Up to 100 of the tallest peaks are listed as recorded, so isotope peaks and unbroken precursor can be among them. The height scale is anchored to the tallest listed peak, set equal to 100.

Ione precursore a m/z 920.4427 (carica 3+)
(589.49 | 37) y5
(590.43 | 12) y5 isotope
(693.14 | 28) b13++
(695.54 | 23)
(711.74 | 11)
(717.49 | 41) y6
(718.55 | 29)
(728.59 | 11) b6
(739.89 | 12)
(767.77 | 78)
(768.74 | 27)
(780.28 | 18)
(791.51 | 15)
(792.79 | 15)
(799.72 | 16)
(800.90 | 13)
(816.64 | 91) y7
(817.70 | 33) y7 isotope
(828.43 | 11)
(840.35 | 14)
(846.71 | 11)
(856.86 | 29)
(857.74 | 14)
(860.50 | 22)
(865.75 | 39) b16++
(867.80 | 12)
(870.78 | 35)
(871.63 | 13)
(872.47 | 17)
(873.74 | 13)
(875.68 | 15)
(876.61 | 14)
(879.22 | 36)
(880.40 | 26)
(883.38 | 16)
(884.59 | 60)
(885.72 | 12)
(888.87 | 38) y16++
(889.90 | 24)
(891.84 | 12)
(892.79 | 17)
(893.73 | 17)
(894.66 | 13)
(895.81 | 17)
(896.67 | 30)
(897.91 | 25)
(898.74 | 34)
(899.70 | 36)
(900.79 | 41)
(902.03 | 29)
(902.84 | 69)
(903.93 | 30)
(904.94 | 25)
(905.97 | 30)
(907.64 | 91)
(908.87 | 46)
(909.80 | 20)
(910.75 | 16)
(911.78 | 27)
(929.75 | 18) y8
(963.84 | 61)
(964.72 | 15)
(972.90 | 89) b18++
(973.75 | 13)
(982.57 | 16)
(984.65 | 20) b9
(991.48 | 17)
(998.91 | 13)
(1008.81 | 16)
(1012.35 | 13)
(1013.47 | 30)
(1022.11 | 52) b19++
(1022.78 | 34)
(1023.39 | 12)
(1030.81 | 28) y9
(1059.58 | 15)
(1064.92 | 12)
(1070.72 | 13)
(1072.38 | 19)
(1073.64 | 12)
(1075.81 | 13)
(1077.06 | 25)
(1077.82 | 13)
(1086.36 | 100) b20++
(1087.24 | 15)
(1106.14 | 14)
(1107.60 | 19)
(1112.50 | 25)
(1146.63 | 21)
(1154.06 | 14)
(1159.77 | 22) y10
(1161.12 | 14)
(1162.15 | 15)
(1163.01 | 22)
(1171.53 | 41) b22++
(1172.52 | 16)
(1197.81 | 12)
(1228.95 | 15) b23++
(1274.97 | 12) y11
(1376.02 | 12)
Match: RLEAEEAGQQSNATDETIVQGLDER
Probability correct: 99%
Mods: none
Formula: C111H183N35O47
Theoretical neutral mass: 2758.3006 Da
Precursor error: +2.1 ppm
Matched intensity: 28%
Bond coverage: 12 of 24
Measured neutral mass: 2758.306 Da

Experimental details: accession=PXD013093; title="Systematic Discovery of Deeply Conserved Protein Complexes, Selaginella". Sample organism: Selaginella moellendorffii. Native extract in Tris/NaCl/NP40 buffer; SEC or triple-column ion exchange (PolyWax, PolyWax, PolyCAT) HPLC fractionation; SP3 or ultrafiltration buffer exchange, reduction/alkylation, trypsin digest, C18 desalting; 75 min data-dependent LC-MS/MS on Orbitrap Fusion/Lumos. Recorded for this sample: run type: fraction series; material: green tissue; extract: native protein extract, size exclusion chromatography; fraction: SEC fraction 23. Cleaved with trypsin. Mass spectrometer: Orbitrap Fusion Lumos. The fragment scans are low resolution (about ±0.5 m/z).